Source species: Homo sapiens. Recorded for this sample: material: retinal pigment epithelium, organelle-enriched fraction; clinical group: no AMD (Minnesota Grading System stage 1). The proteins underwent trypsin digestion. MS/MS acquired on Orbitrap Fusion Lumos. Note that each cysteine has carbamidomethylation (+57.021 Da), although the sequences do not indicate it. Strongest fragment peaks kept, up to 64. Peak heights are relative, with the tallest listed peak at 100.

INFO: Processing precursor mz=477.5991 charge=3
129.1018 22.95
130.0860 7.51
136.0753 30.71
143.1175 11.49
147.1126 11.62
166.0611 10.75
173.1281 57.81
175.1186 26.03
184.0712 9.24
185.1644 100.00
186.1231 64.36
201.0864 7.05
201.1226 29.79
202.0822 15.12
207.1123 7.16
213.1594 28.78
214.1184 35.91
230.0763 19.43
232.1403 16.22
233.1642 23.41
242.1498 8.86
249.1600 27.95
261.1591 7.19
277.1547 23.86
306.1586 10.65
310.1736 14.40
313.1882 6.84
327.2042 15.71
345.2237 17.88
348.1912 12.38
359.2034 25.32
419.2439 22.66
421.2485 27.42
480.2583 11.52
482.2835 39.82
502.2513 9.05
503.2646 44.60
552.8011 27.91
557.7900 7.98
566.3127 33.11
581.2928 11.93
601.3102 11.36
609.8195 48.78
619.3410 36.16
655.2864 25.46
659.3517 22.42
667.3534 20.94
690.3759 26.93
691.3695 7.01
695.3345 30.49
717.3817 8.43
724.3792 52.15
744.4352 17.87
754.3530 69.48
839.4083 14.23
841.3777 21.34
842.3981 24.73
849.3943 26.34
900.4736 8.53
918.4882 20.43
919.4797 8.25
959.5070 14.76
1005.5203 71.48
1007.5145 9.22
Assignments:
m/z 175.1186: y1
m/z 185.1644: a2
m/z 186.1231: VN-CO internal
m/z 213.1594: b2
m/z 214.1184: VN internal
m/z 232.1403: y2
m/z 310.1736: y5^2
m/z 313.1882: VNV internal
m/z 327.2042: b3
m/z 345.2237: y3
m/z 482.2835: y4
m/z 503.2646: y9^2
m/z 552.8011: y10^2
m/z 601.3102: y11-NH3^2
m/z 609.8195: y11^2
m/z 619.3410: y5
m/z 659.3517: y12^2
m/z 690.3759: y6
m/z 724.3792: b7-NH3
m/z 900.4736: y8-H2O
m/z 918.4882: y8
m/z 1005.5203: y9
Assignment: IVNVSS[+27.9949]LAHHLGR
Posterior probability: 85%
Modifications: formylation on S6 | Elemental formula: C62H103N21O18 | Error: -2.5 ppm | Matched intensity: 48% | Bonds covered: 11 of 12 | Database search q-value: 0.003 | Protein match: Retinol dehydrogenase 11 (RDH11, Q8TC12) | Residues: 172-184